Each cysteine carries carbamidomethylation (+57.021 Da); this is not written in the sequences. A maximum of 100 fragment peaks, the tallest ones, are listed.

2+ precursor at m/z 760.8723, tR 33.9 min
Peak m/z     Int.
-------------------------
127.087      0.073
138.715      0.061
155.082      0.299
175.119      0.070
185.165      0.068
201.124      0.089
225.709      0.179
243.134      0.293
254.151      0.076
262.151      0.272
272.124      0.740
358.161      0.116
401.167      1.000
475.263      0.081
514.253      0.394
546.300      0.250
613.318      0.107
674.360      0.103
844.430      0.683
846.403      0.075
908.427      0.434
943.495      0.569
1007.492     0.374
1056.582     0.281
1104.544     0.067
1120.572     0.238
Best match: [Carbamyl]-DIELVM[Oxidation]SQANVSR
Chance of being right: 85%
Modified residues: carbamylation on the N-terminus and oxidation on M6; Calculated monoisotopic mass: 1519.7301 Da; Intensity explained: 84%; Cleavages seen: 9 of 12; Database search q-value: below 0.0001; Precursor neutral mass: 1519.730 Da; Order not shown by the fragments: D1-I2, M6-S7, N10-V11
Assignments: 175.119: y1, 262.151: y2, 475.263: y4, 546.300: y5, 674.360: y6, 908.427: y8, 1007.492: y9, 1120.572: y10, 272.124: b2, 401.167: b3, 514.253: b4, 613.318: b5, 844.430: y8-CH4SO, 943.495: y9-CH4SO, 1056.582: y10-CH4SO, 243.134: IE internal

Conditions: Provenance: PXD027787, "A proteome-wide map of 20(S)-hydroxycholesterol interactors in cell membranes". The origin of the sample is Mus musculus. Recorded for this sample: strain: NIH3T3; material: cell lysate; extract: biotinylated 20(S)-hydroxycholesterol probe pulldown. Peptides were produced with trypsin as the protease. For these spectra the fragmentation method was HCD.